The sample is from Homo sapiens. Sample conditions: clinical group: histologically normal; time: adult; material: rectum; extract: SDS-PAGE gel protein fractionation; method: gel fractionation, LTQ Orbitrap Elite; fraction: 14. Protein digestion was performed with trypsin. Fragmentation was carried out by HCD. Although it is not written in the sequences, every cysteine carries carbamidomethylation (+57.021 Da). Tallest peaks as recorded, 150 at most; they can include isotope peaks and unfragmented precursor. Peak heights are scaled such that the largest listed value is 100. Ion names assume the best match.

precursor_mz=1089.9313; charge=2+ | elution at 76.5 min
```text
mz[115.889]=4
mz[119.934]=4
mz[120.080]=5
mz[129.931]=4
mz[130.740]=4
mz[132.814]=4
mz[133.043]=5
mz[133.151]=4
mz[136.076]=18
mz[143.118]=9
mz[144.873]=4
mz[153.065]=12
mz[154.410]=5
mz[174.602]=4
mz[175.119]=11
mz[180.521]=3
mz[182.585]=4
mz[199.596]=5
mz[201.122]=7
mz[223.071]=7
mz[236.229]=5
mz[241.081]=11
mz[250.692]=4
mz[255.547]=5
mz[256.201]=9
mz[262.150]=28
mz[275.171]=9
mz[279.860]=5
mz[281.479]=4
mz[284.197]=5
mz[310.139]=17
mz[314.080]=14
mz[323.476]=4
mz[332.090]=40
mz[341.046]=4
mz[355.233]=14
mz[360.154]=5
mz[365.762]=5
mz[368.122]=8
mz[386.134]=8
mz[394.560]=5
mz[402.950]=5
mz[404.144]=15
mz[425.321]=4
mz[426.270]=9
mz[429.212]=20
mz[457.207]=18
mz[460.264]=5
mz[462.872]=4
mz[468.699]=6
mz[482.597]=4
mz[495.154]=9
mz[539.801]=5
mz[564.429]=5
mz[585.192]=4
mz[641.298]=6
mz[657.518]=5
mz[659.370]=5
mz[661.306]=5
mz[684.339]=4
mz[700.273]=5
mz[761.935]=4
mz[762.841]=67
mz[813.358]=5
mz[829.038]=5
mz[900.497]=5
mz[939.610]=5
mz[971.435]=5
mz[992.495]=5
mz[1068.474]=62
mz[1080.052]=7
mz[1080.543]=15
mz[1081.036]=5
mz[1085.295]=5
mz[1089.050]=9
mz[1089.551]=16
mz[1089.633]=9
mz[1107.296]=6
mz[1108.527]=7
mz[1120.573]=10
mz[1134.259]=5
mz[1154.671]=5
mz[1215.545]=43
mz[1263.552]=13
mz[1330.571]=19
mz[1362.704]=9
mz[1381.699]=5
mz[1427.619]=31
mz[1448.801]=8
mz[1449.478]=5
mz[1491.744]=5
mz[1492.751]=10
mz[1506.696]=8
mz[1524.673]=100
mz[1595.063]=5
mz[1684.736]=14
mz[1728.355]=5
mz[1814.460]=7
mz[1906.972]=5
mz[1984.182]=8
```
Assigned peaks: 175.119 y1, 262.150 y2, 700.273 y5, 813.358 y6, 1068.474 y9, 1215.545 y10, 1330.571 y11, 1427.619 y12, 1524.673 y13, 762.841 y13²⁺, 332.090 b2, 495.154 b3, 360.154 y3-NH3, 314.080 b2-H2O, 310.139 int PPD, 457.207 int PPDF, 120.080 immonium F, 133.043 immonium C(cam), 136.076 immonium Y
Leading candidate: [+42.0106]-ECYCPPDFPSALYCDSR [very strong, 99%]
Chemical formula: C93H131N23O32S3 | Calculated monoisotopic mass: 2177.8493 Da | Bond coverage: 11 of 16 | From protein: Prolargin (PRELP, P51888)